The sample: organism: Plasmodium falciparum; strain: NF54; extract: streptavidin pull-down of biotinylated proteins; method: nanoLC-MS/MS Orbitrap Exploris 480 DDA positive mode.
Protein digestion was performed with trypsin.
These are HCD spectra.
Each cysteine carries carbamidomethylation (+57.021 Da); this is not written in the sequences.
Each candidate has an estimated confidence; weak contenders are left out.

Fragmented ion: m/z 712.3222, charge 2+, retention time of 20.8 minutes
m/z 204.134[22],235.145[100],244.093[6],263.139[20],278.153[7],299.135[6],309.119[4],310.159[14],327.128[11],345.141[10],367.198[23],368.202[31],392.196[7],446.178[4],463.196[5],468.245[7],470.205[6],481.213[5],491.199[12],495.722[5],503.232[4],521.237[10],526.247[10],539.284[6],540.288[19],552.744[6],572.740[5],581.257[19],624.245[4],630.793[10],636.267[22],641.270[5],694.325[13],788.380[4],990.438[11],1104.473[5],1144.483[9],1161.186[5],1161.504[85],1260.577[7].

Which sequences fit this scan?
YVGNK[Biotin]DENMK (0.90)

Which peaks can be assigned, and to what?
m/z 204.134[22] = ?,235.145[100] = a2,244.093[6] = int. EN,263.139[20] = b2,278.153[7] = y2,299.135[6] = ?,309.119[4] = ?,310.159[14] = ?,327.128[11] = ?,345.141[10] = ?,367.198[23] = ?,368.202[31] = ?,392.196[7] = y3,446.178[4] = ?,463.196[5] = ?,468.245[7] = ?,470.205[6] = int. K[Biotin]D,481.213[5] = ?,491.199[12] = ?,495.722[5] = y6++,503.232[4] = y4-H2O,521.237[10] = y4,526.247[10] = int. GNK[Biotin],539.284[6] = ?,540.288[19] = ?,552.744[6] = y7++,572.740[5] = y8-NH3++,581.257[19] = y8++,624.245[4] = ?,630.793[10] = y9++,636.267[22] = y5,641.270[5] = int. GNK[Biotin]D,694.325[13] = ?,788.380[4] = b5,990.438[11] = y6,1104.473[5] = y7,1144.483[9] = y8-NH3,1161.186[5] = ?,1161.504[85] = y8,1260.577[7] = y9.